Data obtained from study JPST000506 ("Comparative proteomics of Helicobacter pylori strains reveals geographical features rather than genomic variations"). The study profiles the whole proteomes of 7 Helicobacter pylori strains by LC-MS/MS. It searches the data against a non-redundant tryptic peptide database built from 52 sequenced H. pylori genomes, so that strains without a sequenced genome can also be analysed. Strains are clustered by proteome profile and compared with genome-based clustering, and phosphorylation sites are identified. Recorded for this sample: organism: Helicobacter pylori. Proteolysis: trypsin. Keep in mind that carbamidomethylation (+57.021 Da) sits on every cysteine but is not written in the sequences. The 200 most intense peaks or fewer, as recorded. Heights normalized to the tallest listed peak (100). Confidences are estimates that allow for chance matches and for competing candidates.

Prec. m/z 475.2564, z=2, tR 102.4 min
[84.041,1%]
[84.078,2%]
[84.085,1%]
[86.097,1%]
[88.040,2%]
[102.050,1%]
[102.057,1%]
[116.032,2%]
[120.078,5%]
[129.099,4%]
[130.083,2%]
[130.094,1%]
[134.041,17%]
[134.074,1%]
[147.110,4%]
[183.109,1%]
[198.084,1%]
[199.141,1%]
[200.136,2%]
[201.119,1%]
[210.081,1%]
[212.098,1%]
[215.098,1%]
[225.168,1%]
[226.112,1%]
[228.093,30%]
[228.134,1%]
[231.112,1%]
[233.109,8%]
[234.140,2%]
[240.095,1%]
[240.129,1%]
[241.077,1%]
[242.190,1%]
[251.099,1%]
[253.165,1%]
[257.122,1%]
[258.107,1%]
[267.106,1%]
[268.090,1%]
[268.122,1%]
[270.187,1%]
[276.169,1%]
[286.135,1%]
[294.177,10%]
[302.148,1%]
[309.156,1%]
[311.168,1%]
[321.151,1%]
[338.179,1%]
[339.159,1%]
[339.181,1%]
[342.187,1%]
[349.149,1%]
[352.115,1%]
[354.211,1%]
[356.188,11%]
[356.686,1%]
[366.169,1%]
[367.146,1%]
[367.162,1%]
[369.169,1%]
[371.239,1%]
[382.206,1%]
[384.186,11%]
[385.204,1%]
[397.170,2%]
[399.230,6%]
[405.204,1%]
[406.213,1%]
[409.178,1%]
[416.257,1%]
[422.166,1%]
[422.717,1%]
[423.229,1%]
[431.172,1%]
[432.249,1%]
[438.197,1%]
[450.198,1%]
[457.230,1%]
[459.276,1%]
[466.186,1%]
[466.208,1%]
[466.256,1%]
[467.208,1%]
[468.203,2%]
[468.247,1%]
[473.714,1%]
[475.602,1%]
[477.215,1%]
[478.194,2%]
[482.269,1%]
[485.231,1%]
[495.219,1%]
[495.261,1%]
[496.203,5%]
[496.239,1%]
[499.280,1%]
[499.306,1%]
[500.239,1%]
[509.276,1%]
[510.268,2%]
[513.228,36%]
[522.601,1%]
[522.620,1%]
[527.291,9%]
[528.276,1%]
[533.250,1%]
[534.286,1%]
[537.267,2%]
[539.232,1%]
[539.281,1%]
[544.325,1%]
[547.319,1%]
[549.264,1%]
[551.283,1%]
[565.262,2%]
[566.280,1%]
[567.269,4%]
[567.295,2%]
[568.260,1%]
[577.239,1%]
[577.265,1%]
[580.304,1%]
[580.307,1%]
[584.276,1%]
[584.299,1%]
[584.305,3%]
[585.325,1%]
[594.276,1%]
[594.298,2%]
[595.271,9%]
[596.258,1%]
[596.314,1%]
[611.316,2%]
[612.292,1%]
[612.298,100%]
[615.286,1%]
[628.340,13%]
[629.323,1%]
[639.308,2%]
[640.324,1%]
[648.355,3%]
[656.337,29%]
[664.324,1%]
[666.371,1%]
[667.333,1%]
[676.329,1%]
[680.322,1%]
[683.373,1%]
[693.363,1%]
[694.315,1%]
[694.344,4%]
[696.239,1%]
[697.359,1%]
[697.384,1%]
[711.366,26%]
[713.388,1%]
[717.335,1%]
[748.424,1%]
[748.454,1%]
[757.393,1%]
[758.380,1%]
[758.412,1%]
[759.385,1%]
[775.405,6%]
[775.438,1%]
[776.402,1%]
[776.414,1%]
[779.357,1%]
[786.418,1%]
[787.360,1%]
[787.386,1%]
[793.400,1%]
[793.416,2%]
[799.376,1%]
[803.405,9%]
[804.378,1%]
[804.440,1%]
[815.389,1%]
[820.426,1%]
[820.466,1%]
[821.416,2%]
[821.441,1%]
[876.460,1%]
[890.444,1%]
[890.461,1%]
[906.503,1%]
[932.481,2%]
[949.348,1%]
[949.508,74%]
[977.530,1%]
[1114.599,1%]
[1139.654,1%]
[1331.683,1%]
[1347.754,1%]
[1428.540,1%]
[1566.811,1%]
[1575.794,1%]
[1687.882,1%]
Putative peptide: RLEQEFK
Chance of being right: 0.99
PTMs: none; Molecular formula: C42H68N12O13; Calculated monoisotopic mass: 948.5029 Da; Precursor mass error: -4.9 ppm; Taxon: Helicobacter pylori; Observed mass: 948.498 Da; Order not fixed by the main ion series: none
Identified fragments: Imm-L/I (86.097), Imm-F (120.078), y1-NH3 (130.083), y1 (147.110), b2-NH3 (253.165), b2 (270.187), y2-H2O (276.169), y2 (294.177), a3 (371.239), b3-NH3 (382.206), b3 (399.230), y3-H2O (405.204), y3 (423.229), p-H2O 2+ (466.256), b4-H2O (509.276), b4-NH3 (510.268), b4 (527.291), y4 (551.283), a5 (628.340), b5-NH3 (639.308), b5 (656.337), y5 (680.322), y6-H2O (775.405), y6-H2O isotope (776.402), y6-H2O isotope (776.414), y6 (793.416), b6 (803.405), p (949.508)